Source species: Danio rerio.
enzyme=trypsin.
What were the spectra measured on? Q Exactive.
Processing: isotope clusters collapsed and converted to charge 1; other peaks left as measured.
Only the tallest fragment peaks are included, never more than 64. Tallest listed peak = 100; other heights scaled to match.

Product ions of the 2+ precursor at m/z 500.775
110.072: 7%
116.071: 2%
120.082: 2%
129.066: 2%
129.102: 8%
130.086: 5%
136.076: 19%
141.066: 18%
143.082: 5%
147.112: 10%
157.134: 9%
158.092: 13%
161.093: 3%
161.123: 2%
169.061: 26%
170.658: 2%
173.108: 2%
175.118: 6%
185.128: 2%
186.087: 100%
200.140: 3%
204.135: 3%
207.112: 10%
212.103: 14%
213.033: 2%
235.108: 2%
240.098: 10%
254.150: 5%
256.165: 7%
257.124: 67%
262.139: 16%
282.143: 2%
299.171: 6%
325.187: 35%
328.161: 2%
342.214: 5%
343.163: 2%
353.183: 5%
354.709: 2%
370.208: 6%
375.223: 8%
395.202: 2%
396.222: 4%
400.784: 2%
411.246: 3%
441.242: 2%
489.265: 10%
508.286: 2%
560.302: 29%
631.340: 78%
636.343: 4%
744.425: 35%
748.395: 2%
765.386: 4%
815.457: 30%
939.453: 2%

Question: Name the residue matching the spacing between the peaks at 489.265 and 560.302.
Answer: gap=71.037; residue=alanine (A); residue mass=71.037

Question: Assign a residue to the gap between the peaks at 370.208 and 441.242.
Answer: A difference of 71.034 is observed; it matches alanine (A), residue mass 71.037.

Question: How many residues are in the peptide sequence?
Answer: 10 residues long.

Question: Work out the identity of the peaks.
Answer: y(1) (147.112); y(2) (262.139); y(3) (375.223); y(4) (489.265); y(5) (560.302); y(6) (631.340); y(7) (744.425); y(8) (815.457); b(2) (186.087); b(3) (257.124); b(4) (370.208); b(5) (441.242); y(1)-H2O (129.102); y(1)-NH3 (130.086); b(2)-NH3 (169.061); b(3)-NH3 (240.098); b(4)-NH3 (353.183); a(2) (158.092); a(4) (342.214); internal AA (143.082); internal AL-CO (157.134); internal AL (185.128); internal ALA (256.165); internal NAL (299.171); internal NLD (343.163)

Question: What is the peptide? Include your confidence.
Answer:
  ANALAANLDK | very strong

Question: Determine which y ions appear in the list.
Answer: y1, y2, y3, y4, y5, y6, y7 and y8.

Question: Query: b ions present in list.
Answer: b2, b3, b4 and b5.

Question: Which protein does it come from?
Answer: Myosin heavy chain, fast skeletal muscle (zgc:66156, A0AB32TF38), residues 1438 to 1447; it is shared, with other genes numbering 9.

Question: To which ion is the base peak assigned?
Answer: Peak m/z 186.087 -> b(2): the first 2 residues (AN), charge 1+.